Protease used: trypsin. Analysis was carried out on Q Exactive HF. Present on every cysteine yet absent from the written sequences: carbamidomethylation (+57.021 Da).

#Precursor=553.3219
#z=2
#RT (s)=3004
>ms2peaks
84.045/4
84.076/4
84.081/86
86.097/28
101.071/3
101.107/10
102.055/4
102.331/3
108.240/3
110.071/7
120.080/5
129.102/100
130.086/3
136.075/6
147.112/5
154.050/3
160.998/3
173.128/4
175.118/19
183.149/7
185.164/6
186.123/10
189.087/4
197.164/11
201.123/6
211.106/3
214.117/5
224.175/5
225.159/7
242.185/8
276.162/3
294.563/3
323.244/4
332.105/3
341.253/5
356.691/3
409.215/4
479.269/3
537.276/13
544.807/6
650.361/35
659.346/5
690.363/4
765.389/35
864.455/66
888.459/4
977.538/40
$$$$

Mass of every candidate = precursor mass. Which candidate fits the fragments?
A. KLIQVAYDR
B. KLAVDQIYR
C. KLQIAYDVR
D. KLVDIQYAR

(D)

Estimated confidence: 99%
Annotated peaks:
84.081: immonium K-NH3
864.455: y7
977.538: y8
765.389: y6
650.361: y5
86.097: immonium L/I
175.118: y1
537.276: y4
101.107: a1
242.185: b2
225.159: b2-NH3
544.807: precursor-NH3^2
136.075: immonium Y
224.175: b2-H2O
341.253: b3
409.215: y3
323.244: b3-H2O
84.045: immonium Q-NH3
101.071: immonium Q